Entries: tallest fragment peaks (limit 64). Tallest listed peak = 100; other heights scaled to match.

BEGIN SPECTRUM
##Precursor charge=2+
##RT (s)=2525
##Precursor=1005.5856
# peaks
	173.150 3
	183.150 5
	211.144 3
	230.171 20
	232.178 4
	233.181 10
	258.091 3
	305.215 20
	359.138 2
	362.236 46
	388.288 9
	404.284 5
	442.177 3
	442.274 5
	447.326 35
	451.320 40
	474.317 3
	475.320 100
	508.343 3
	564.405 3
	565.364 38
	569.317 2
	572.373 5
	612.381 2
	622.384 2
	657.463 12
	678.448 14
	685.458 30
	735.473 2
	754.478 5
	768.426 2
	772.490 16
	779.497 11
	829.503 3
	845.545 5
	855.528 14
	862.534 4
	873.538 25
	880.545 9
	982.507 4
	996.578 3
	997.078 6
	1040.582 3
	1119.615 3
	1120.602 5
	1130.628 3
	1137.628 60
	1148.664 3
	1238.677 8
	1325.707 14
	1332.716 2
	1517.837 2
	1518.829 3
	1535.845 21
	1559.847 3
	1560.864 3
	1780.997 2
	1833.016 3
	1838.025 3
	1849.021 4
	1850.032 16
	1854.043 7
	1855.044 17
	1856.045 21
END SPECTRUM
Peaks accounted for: 183.15 = int(LP-CO), 211.14 = int(LP), 258.09 = int(PC[Carbamidomethyl]), 305.22 = cleaved tag, 359.14 = int(TPC[Carbamidomethyl]), 362.24 = b1, 447.33 = a2, 451.32 = y1, 475.32 = b2, 565.36 = y2, 569.32 = y7++, 572.37 = b3, 657.46 = a4, 678.45 = y3, 685.46 = b4, 754.48 = b5-H2O, 768.43 = y11++, 772.49 = b5, 779.50 = y4, 845.55 = a6, 855.53 = b6-H2O, 862.53 = y5-H2O, 873.54 = b6, 880.55 = y5, 996.58 = p-H2O++, 997.08 = p-NH3++, 1040.58 = y6, 1119.62 = y7-H2O, 1120.60 = y7-NH3, 1130.63 = b8, 1137.63 = y7, 1238.68 = y8, 1325.71 = y9, 1332.72 = b10, 1517.84 = y11-H2O, 1518.83 = y11-NH3, 1535.85 = y11, 1559.85 = b12, 1560.86 = b12 isotope
Candidates:
  [TMTpro]-GLPISTPC[Carbamidomethyl]TTINK[TMTpro] [high]
Mods: a TMTpro tag on the N-terminus, carbamidomethylation on C8 and a TMTpro tag on K13; Formula: C76[13C]14H154N18[15N]4O26S; Calculated monoisotopic mass: 2009.1476 Da; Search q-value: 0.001; Source protein: Acetyl-CoA acetyltransferase, mitochondrial (ACAT1, P24752); Position in protein: 112-124; Species: Homo sapiens

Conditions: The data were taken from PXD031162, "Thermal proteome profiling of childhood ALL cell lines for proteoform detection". The sample was taken from Homo sapiens. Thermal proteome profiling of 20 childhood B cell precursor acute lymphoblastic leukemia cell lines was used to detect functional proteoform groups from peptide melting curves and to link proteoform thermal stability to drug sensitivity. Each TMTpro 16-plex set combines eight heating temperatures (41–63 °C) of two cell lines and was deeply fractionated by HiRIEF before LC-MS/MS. Recorded for this sample: material: cells; health: childhood B cell precursor acute lymphoblastic leukemia; extract: soluble protein after heat treatment; fraction: 56. The peptides come from proteins digested with trypsin. MS/MS on Q Exactive HF, fragmentation by HCD.